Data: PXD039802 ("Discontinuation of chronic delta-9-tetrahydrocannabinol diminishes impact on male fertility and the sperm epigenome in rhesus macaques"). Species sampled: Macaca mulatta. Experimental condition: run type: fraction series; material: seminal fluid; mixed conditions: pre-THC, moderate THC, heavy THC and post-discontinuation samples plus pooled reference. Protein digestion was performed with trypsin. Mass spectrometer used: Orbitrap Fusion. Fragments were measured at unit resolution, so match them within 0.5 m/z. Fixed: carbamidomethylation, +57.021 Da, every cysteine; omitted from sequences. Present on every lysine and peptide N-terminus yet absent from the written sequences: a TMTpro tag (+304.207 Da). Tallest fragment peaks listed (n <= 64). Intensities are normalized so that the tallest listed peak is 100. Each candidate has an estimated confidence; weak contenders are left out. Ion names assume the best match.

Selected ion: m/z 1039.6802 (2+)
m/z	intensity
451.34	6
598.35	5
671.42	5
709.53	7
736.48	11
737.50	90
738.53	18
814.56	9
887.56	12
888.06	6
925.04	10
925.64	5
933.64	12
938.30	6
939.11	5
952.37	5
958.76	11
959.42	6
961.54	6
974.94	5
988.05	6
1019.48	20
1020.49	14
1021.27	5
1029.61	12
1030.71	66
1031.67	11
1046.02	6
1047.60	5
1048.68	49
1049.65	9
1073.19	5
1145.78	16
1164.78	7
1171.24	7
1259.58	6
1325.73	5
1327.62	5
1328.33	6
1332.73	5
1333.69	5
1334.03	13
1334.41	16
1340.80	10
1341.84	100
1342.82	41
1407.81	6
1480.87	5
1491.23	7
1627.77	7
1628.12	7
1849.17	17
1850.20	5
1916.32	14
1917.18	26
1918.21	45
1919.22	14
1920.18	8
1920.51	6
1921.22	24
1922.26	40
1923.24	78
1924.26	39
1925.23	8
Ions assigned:
- 451.34: y1 +K
- 598.35: y2 +F
- 1145.78: y4 +DK
- 1341.84: y6 +PV
- 671.42: y6++
- 737.50: b1 +K
- 933.64: b3 +PV
- 1048.68: b4 +D
- 1480.87: b5 +K
- 1628.12: b6 +F
- 814.56: b6++
- 709.53: a1
- 738.53: b1 13C
- 1049.65: b4 13C
- 1342.82: y6 13C
Peptide call: KPVDKFK (95%)
Modifications: only the fixed ones
Intensity explained: 36%
Bond coverage: 5 of 6
Observed mass: 2077.346 Da
Residues whose order the peaks leave open: P2-V3